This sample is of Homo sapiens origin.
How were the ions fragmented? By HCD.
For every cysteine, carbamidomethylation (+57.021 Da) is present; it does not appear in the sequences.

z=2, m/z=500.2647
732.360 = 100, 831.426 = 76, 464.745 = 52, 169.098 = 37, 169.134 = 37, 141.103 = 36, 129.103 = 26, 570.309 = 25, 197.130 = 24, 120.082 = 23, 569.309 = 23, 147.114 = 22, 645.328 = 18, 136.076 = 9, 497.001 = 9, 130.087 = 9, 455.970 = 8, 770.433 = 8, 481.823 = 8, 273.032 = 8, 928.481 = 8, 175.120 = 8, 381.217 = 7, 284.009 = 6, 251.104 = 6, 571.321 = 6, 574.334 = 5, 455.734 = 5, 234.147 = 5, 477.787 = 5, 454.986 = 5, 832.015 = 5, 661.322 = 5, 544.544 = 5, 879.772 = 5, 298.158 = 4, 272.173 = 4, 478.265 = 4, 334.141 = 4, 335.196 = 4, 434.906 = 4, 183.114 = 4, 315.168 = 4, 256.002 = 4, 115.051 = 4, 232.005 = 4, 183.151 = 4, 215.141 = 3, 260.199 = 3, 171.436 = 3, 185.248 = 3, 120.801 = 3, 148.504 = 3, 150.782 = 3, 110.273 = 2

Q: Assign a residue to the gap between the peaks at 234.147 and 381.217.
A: Between the peaks lies a gap of 147.070, matching phenylalanine (F), for which the residue mass is 147.068.

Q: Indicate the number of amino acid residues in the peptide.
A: 9 amino acid residues.

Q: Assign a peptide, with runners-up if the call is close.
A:
* APVSYTFSK: 99%

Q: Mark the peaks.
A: {"732.360": "y6", "831.426": "y7", "464.745": "y8++", "169.098": "b2", "169.134": "internal-PV-CO", "141.103": "a2", "129.103": "y1-H2O", "197.130": "internal-PV", "120.082": "F immonium", "147.114": "y1", "645.328": "y5", "136.076": "Y immonium", "130.087": "y1-NH3", "928.481": "y8", "381.217": "y3", "251.104": "internal-SY", "455.734": "y8-H2O++", "234.147": "y2"}

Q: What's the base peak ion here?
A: That's y6 at m/z 732.360, in other words the last 6 residues (SYTFSK), charge 1+.

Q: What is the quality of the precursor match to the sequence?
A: Against the calculated m/z of 500.2609, the error is +7.5 ppm.

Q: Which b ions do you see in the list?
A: b2.

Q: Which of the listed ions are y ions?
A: y1, y2, y3, y5, y6, y7 and y8.